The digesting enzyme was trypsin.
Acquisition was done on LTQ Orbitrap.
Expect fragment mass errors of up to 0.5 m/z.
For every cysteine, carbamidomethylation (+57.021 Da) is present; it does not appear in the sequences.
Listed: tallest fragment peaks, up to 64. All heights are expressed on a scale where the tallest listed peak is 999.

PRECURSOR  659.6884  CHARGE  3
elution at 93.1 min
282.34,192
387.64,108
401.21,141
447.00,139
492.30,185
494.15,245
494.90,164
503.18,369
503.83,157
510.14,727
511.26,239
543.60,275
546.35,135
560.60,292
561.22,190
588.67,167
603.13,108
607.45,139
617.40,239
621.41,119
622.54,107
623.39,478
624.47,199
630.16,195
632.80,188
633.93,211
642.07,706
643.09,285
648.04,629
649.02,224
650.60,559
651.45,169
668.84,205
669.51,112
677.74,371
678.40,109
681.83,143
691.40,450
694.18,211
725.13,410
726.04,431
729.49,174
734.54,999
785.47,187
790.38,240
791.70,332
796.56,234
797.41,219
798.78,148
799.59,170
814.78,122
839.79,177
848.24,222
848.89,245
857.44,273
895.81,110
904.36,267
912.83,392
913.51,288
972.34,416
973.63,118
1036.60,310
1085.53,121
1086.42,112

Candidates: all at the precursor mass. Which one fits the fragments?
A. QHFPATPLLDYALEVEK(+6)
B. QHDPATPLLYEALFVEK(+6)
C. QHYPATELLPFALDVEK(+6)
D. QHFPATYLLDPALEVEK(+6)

A fits best.

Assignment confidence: 99%
Peak labels:
- y5+, 623.39
- y6+, 694.18
- y7+, 857.44
- y8+, 972.34
- y9+, 1085.53
- y9++, 543.60
- y11++, 648.04
- b8++, 447.00
- b9++, 503.18
- b11++, 642.07
- b12++, 677.74
- b14++, 798.78
- b16++, 912.83
- y4+ or b4+, 510.14
- y13++ or b13++, 734.54
- y5+ M+1, 624.47